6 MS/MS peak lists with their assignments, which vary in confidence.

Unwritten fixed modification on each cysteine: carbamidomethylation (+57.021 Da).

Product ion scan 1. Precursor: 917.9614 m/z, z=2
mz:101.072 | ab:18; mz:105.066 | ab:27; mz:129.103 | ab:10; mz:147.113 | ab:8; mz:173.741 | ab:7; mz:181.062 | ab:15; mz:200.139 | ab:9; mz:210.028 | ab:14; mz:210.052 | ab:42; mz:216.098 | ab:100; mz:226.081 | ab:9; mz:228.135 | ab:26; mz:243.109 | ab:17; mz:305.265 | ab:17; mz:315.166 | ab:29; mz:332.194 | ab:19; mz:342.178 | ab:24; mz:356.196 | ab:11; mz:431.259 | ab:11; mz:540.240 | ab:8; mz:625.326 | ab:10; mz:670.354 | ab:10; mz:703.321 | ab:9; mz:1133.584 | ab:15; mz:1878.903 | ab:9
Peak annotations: nothing assigned
Best candidate: none found

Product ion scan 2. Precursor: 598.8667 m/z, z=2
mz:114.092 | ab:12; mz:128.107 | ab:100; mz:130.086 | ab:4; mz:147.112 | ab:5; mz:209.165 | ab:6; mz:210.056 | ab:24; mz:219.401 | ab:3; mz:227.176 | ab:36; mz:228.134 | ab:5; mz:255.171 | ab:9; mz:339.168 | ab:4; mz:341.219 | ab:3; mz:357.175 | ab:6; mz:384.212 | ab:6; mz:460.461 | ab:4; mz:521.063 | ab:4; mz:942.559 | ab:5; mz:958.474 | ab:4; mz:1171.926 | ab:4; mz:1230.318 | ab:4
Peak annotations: nothing assigned
Best candidate: no peptide assigned

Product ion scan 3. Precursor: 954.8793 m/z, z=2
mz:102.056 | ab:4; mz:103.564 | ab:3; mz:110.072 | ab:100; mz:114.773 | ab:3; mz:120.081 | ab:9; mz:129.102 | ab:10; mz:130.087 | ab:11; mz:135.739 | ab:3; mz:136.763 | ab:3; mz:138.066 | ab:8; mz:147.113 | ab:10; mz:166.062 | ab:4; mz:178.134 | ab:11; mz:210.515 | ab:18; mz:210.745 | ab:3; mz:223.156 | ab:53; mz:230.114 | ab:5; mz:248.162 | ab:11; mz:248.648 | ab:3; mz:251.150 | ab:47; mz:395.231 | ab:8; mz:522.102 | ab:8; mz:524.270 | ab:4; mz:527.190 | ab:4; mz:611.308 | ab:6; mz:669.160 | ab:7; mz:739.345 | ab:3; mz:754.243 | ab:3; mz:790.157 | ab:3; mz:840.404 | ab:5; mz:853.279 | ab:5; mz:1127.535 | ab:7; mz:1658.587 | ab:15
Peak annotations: nothing assigned
Best candidate: unassigned

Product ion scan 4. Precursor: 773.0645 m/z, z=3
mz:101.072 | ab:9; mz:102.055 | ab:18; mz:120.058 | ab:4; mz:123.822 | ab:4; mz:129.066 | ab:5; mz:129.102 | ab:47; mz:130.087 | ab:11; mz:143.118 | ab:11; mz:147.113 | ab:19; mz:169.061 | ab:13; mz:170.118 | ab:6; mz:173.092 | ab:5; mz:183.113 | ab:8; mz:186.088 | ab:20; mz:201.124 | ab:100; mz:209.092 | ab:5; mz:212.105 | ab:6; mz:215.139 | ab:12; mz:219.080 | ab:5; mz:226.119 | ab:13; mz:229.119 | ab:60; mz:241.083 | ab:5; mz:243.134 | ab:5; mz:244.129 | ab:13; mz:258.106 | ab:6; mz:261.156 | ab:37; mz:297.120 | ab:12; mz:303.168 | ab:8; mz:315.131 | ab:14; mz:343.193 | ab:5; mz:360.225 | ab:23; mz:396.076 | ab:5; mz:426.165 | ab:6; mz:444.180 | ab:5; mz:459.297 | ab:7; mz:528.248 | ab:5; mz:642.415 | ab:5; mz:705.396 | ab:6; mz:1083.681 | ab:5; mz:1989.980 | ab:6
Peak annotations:
147.113 y1 +K
360.225 y3 +VN
459.297 y4 +V
261.156 b2 +FI
129.102 y1-H2O
130.087 y1-NH3
244.129 y2-NH3
343.193 y3-NH3
303.168 y5-NH3²⁺
102.055 immonium E
Best candidate: FISLPYSLEMNDTIAYVVNK (about even, 60%)

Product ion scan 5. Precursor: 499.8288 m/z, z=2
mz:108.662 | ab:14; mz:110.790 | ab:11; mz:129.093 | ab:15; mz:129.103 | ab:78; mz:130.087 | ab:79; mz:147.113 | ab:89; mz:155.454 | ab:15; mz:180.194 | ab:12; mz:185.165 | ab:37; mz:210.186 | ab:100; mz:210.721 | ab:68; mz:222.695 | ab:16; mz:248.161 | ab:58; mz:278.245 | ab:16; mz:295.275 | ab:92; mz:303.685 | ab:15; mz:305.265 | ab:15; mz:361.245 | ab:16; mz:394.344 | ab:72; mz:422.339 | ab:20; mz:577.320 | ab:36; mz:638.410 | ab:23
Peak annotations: nothing assigned
Best candidate: unidentified

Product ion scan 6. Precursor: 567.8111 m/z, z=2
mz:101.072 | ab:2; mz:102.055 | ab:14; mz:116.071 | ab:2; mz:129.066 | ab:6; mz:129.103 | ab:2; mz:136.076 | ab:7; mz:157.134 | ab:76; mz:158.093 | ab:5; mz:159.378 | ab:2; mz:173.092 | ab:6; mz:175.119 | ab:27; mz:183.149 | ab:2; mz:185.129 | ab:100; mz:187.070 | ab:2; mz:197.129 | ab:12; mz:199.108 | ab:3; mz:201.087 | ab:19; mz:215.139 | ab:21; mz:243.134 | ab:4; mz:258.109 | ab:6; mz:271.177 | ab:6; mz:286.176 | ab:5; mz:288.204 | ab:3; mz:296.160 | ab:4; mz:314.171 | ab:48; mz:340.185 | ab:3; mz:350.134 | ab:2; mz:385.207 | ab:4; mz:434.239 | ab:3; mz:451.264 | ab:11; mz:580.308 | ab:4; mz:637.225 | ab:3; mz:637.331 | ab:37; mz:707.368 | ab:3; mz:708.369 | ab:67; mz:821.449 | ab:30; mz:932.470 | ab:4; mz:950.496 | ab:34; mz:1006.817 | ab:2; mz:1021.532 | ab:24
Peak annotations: nothing assigned
Best candidate: unidentified

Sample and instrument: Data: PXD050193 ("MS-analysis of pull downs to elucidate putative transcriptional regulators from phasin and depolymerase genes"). The sample comes from Cupriavidus necator H16. Biotinylated promoter DNA on streptavidin magnetic beads pulled down proteins from French-press lysates. Eluates were separated by SDS-PAGE, then in-gel reduced, alkylated and trypsin-digested, and desalted on C18 StageTips. Analysis used a 50 cm C18 nanoLC column on a Q Exactive HF, DDA top10 HCD. Digestion enzyme: trypsin. Which instrument? Q Exactive HF. Fragment m/z values are singly charged equivalents where a charge could be assigned, and as recorded otherwise.